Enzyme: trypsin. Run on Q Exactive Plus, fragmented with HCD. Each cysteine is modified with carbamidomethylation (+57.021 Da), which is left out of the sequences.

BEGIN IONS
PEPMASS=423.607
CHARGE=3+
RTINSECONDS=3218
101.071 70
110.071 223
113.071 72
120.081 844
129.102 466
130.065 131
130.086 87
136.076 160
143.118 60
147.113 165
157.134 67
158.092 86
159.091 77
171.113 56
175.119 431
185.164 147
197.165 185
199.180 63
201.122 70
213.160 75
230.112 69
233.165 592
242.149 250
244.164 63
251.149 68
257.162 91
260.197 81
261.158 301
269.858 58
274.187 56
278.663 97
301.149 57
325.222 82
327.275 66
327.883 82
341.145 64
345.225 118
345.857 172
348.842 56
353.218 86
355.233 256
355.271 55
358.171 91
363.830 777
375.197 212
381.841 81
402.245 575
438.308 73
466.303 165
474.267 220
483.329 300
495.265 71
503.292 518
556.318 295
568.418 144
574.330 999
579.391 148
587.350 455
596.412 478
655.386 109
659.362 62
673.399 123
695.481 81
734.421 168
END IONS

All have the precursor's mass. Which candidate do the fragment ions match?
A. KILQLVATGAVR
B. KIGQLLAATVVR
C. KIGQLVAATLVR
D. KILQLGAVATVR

Select A (KILQLVATGAVR).

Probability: 0.99
Ions assigned:
m/z 574.33: y6
m/z 233.17: b4-H2O++
m/z 402.25: y4
m/z 503.29: y5
m/z 596.41: b5
m/z 175.12: y1
m/z 483.33: b4
m/z 556.32: y6-H2O
m/z 355.23: ILQ internal
m/z 242.15: LQ internal
m/z 466.30: b4-NH3
m/z 579.39: b5-NH3
m/z 185.16: LV-CO internal
m/z 568.42: a5
m/z 673.40: y7
m/z 345.23: y3
m/z 655.39: y7-H2O
m/z 278.66: y6-H2O++
m/z 257.16: y2-NH3
m/z 158.09: y1-NH3
m/z 695.48: b6
m/z 213.16: LV internal
m/z 101.07: immonium Q
m/z 230.11: ATG internal
m/z 327.28: a3
m/z 143.12: VA-CO internal
m/z 301.15: ATGA internal
m/z 171.11: VA internal
m/z 274.19: y2
m/z 355.27: b3
Probable co-eluting peptide: LFLVNNK, 2+, precursor 424.26. Ions: y1 147.11, b2 261.16, y3 375.20, y4 474.27, y5 587.35, y6 734.42